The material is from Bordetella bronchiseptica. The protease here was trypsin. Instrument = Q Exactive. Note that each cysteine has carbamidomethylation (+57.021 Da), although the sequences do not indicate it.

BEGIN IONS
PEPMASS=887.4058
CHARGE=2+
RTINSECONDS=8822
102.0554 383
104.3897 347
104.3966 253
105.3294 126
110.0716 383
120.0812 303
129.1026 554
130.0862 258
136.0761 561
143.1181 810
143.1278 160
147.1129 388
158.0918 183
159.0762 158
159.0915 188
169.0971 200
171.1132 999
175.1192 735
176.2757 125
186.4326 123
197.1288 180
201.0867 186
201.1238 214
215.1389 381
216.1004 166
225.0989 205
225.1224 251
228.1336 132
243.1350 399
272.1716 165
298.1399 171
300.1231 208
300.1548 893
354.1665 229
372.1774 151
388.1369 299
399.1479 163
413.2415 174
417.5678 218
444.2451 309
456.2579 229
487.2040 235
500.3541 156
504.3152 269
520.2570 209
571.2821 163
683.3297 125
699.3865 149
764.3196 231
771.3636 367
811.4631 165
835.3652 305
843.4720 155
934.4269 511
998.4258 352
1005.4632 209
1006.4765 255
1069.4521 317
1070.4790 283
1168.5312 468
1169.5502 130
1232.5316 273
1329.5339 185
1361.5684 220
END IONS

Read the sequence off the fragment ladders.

Precursor record: m/z 887.4058 | charge 2+ | neutral mass 1772.797 Da.

Reading from the C-terminal end, the y series starts at water plus a proton (19.018):
y1 175.1192: +156.1014 = R
y2 272.1716: +97.0524 = P
y4 520.2570: +248.0854 = possibly M(+15.99) + T
y6 764.3196: +244.0626 = possibly D + E
y7 835.3652: +71.0456 = A
y8 998.4258: +163.0606 = Y
y9 1069.4521: +71.0263 = A
y10 1232.5316: +163.0795 = Y
y11 1361.5684: +129.0368 = E
The last y ion falls 412.24 short of MH+, which corresponds to a gap, left open

b ladder, read from the N-terminal end, beginning with a proton (1.007):
b2 171.1132: +170.1059 = possibly A + V, or G + L/I
b3 300.1548: +129.0416 = E
b4 413.2415: +113.0867 = L/I

The steps fix [170.1059]ELEYAYA[244.0626][248.0854]PR, where a mass stands for residues that they leave open. Each L may be isoleucine.

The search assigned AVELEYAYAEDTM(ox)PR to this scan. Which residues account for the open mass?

170.1059 Da is AV, whose residues add up to 170.106.
244.0626 Da is ED, whose residues add up to 244.070.
248.0854 Da is TM(ox), whose residues add up to 248.083.
Whole peptide: calculated 1772.793 Da, measured 1772.797.

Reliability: confident
Fragment assignments: {"y1": 175.1192, "y2": 272.1716, "y4": 520.2570, "y6": 764.3196, "y7": 835.3652, "y8": 998.4258, "y9": 1069.4521, "y10": 1232.5316, "y11": 1361.5684, "b2": 171.1132, "b3": 300.1548, "b4": 413.2415, "y1-NH3": 158.0918, "y4-CH4SO": 456.2579, "y5-CH4SO": 571.2821, "y7-CH4SO": 771.3636, "y8-CH4SO": 934.4269, "y9-CH4SO": 1005.4632, "y10-CH4SO": 1168.5312, "a2": 143.1181, "int. ELE-H2O": 354.1665, "int. ELE": 372.1774, "immonium E": 102.0554, "immonium Y": 136.0761}